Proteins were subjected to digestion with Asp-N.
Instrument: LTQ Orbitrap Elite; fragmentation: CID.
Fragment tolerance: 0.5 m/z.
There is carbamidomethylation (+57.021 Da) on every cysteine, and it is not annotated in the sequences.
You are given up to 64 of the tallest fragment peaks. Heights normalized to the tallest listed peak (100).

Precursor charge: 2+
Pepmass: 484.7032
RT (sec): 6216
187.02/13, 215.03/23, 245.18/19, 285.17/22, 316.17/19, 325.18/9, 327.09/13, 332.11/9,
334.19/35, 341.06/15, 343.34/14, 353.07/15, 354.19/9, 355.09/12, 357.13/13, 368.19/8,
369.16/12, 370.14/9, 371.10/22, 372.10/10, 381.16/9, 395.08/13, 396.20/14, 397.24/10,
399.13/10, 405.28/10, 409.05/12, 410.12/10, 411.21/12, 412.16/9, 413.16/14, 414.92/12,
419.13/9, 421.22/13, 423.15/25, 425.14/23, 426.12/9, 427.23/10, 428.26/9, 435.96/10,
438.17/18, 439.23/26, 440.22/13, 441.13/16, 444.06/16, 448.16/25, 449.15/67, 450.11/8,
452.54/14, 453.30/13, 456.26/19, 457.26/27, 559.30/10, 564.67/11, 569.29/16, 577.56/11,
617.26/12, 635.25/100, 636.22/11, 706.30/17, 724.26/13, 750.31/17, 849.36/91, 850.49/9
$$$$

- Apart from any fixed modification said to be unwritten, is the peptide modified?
  Negative.

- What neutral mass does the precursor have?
  967.392 Da, which is the difference m/z − 1.00728 multiplied by 2.

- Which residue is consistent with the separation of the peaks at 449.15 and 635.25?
  The distance between the peaks is 186.10, which fits the residue mass of tryptophan (W), 186.08.

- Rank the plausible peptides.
  1. DEFGWDVT | firm

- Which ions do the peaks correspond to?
  245.18 = b2; 316.17 = y3-H2O; 334.19 = y3; 449.15 = b4; 450.11 = b4 iso1; 559.30 = y5-H2O; 617.26 = b5-H2O; 635.25 = b5; 636.22 = b5 iso1; 706.30 = y6-H2O; 724.26 = y6; 750.31 = b6; 849.36 = b7; 850.49 = b7 iso1

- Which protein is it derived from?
  Elongation factor 2 (eft201, O14460), residues 621 to 628.